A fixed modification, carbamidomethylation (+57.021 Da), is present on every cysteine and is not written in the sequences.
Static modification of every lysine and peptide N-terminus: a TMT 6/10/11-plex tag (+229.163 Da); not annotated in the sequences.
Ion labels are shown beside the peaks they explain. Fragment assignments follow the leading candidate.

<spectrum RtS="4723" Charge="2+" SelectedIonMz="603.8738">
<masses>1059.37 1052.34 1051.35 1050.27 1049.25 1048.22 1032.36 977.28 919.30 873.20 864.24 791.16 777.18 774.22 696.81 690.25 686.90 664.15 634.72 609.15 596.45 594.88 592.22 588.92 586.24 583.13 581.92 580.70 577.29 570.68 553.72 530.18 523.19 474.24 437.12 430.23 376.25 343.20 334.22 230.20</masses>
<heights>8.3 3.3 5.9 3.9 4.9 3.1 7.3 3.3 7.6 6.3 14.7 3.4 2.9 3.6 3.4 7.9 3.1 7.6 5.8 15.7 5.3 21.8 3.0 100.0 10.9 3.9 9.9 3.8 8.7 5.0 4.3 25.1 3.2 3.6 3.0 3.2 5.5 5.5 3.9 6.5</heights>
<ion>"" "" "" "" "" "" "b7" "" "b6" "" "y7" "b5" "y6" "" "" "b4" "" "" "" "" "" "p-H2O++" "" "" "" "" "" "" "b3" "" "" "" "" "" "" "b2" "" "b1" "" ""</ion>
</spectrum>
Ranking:
1) LSFLTQLR	0.99
Theoretical neutral mass: 1205.7335 Da | Error: -0.4 ppm | Intensity explained: 23% | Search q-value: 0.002 | Protein match: WD repeat and FYVE domain-containing protein 3 (Wdfy3, Q6VNB8) | Location: 3141-3148 | Measured neutral mass: 1205.733 Da | Residues whose order the peaks leave open: none

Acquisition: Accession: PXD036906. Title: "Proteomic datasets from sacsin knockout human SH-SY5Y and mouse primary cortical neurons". Origin (species): Mus musculus. Digestion enzyme: trypsin. Ion dissociation was performed by CID. Expect fragment mass errors of up to 0.5 m/z.